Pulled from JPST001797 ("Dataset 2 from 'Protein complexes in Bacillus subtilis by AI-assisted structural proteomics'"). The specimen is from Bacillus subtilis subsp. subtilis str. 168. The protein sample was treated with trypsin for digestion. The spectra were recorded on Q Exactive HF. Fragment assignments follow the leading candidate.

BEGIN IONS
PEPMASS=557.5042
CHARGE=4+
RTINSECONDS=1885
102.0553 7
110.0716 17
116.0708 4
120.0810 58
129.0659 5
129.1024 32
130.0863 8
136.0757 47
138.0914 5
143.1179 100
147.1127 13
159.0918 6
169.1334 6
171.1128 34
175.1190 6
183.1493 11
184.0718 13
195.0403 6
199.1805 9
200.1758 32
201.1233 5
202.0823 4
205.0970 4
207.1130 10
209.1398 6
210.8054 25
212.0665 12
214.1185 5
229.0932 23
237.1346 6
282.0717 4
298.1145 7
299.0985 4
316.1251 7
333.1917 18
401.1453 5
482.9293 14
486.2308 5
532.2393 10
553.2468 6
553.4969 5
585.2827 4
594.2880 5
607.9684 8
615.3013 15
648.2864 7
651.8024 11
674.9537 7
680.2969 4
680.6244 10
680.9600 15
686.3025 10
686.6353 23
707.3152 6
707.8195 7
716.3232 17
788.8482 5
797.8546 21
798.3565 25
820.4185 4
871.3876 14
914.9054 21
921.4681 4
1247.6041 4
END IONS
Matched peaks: 147.11 [y1 +K], 333.19 [y2 +W], 820.42 [y6], 921.47 [y7 +T], 594.29 [y9^2 +EH], 651.80 [y10^2 +D], 716.32 [y11^2 +E], 797.85 [y12^2 +Y], 532.24 [y12^3], 871.39 [y13^2 +F], 914.91 [y14^2 +S], 648.29 [y15^3 +N], 686.30 [y16^3 +N], 171.11 [b2 +AV], 486.23 [b5 +NNS], 129.10 [y1-H2O], 130.09 [y1-NH3], 585.28 [y9-H2O^2], 707.32 [y11-H2O^2], 788.85 [y12-H2O^2], 143.12 [a2], 553.25 [precursor-NH3^4], 184.07 [int(NS-H2O)], 202.08 [int(NS)], 214.12 [int(VN)], 229.09 [int(NN)], 298.11 [int(NNS-H2O)], 316.13 [int(NNS)], 102.06 [immonium E], 110.07 [immonium H], 120.08 [immonium F], 136.08 [immonium Y], 159.09 [immonium W], 553.50 [precursor-NH3^4 isotope], 686.64 [y16^3 isotope], 707.82 [y11-H2O^2 isotope], 798.36 [y12^2 isotope]
Leading candidate: AVNNSFYEDEHTTEKEWK
Confidence: secure, 99%
Mods: none
Calculated monoisotopic mass: 2225.9865 Da
Error: +0.5 ppm
Bonds covered: 12 of 17
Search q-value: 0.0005
Protein match: Putative peptidyl-prolyl cis-trans isomerase YacD (yacD, P37566)
Protein's organism: Bacillus subtilis